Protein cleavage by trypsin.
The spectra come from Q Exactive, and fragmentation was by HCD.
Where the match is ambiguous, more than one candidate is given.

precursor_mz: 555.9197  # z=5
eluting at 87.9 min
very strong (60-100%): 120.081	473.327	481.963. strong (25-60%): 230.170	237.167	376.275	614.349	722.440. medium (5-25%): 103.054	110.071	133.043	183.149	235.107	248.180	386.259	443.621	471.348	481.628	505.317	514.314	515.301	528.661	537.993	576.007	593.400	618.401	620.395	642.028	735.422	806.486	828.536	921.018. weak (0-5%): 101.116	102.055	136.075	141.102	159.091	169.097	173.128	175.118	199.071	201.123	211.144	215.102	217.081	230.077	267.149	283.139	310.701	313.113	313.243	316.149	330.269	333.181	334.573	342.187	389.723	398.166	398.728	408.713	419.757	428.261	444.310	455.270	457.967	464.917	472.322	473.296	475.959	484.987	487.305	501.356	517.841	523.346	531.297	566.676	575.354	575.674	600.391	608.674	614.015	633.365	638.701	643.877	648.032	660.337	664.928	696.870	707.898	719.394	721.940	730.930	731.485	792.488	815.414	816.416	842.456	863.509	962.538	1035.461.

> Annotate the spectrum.
102.055 -> imm(E), 120.081 -> imm(F), 141.102 -> int PA-28, 169.097 -> int PA, 173.128 -> int TV-28, 199.071 -> int DT-18, 201.123 -> int TV, 215.102 -> int VD, 217.081 -> int DT, 230.077 -> int ND, 230.170 -> intact tag, 237.167 -> y2(2+), 283.139 -> int PAN, 310.701 -> y3(2+), 316.149 -> int DTV, 334.573 -> b3(3+), 376.275 -> y1, 398.166 -> int DPAN, 443.621 -> b6(3+), 473.327 -> y2, 481.963 -> b7(3+), 501.356 -> b3(2+), 514.314 -> b8(3+), 537.993 -> b9(3+), 576.007 -> b10(3+), 614.349 -> b11(3+), 620.395 -> y3, 648.032 -> b12(3+), 664.928 -> b6(2+), 719.394 -> b14(3+), 722.440 -> b7(2+), 735.422 -> y4, 806.486 -> b9(2+), 863.509 -> b10(2+), 921.018 -> b11(2+), 962.538 -> b12-18(2+)

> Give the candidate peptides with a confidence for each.
(+229.16)-GK(+229.16)K(+229.16)PTEDPANDTVDFPK(+229.16)
Match confidence: secure

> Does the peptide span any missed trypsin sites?
Yes: after K2 (1 in all).

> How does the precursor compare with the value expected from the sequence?
Expected m/z 555.9198; deviation -0.2 ppm.

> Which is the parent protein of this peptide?
Catenin delta-1 (Ctnnd1, P30999), residues 632 to 648; it is shared, with other genes numbering 1.

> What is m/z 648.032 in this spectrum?
m/z 648.032 represents b12(3+), namely the first 12 residues (GKKPTEDPANDT), charge 3+.